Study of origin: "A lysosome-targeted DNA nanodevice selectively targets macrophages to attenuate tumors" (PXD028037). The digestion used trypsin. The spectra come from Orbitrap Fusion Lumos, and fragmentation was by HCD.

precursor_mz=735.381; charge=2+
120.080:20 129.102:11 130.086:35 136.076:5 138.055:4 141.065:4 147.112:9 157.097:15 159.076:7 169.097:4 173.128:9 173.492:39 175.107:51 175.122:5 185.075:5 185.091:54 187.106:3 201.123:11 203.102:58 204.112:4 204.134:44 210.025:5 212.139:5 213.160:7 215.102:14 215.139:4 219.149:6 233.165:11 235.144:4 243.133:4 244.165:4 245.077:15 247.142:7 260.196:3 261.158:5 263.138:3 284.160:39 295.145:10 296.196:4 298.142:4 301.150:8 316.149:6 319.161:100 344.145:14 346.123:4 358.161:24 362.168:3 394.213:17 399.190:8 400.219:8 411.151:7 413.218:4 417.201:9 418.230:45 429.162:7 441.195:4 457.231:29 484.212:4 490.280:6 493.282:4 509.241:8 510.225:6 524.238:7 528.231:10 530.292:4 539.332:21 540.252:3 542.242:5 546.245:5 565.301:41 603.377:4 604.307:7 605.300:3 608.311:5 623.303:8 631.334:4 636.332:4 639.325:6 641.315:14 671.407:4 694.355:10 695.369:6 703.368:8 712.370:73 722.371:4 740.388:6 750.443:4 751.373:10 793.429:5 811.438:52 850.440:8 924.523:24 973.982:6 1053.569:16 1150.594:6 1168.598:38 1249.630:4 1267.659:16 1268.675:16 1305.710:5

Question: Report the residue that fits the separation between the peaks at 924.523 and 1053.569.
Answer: Gap: 129.046 | Match: glutamate (E) | Residue mass: 129.043

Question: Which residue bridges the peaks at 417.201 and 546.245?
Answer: The gap equals 129.044 and corresponds to glutamate (E), which has a residue mass of 129.043.

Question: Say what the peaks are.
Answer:
147.112  y1 +K
204.134  y2 +G
319.161  y3 +N[Deamidated]
418.230  y4 +V
565.301  y5 +F
712.370  y6 +F
811.438  y7 +V
924.523  y8 +L
1053.569  y9 +E
1168.598  y10 +D
1267.659  y11 +V
203.102  b2 +TT
417.201  b4 +VD
546.245  b5 +E
129.102  y1-H2O
130.086  y1-NH3
187.106  y2-NH3
301.150  y3-H2O
400.219  y4-H2O
1150.594  y10-H2O
1249.630  y11-H2O
185.091  b2-H2O
284.160  b3-H2O
399.190  b4-H2O
528.231  b5-H2O
641.315  b6-H2O
740.388  b7-H2O
175.107  a2
173.128  int(TV-CO)
201.123  int(TV)
213.160  int(LV)
215.102  int(VD)
215.139  int(EL-CO)
243.133  int(EL)
245.077  int(DE)
295.145  int(FF)
298.142  int(TVD-H2O)
316.149  int(TVD)
344.145  int(VDE)
358.161  int(DEL)
394.213  int(VFF)
457.231  int(VDEL)
493.282  int(VFFV)
509.241  int(FFVN[Deamidated])
120.080  imm(F)

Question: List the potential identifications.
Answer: TTVDELVFFVN[Deamidated]GK - 99%

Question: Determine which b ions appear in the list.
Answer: b2, b4 and b5.

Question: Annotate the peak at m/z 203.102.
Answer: The m/z 203.102 peak is b2, meaning the first 2 residues (TT), charge 1+.